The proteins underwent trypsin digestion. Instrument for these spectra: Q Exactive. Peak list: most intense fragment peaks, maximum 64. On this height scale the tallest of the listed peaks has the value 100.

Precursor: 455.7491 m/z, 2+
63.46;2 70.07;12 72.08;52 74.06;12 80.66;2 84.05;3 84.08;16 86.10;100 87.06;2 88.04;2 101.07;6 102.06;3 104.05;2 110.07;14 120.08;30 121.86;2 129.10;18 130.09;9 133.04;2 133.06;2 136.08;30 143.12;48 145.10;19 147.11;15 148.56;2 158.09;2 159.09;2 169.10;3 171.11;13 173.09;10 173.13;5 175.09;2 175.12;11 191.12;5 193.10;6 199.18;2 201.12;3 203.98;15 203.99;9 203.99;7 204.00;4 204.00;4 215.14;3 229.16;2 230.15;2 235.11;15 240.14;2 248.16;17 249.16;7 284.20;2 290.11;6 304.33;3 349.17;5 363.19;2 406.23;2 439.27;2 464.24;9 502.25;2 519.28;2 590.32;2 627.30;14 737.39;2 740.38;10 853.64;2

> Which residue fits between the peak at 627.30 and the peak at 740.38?
Between the peaks lies a gap of 113.08, matching leucine or isoleucine (L/I), for which the residue mass is 113.08.

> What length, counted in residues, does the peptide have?
The peptide is 8 residues long.

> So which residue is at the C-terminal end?
The residue is lysine (K).

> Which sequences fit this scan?
GLLYTDTK (99%)

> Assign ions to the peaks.
y(1): 147.11
y(2): 248.16
y(3): 363.19
y(4): 464.24
y(5): 627.30
y(6): 740.38
b(2): 171.11
b(3): 284.20
y(1)-H2O: 129.10
y(1)-NH3: 130.09
y(2)-H2O: 230.15
a(2): 143.12
immonium T: 74.06
immonium K-NH3: 84.08
immonium L/I: 86.10
immonium D: 88.04
immonium Y: 136.08

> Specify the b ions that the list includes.
b2 and b3.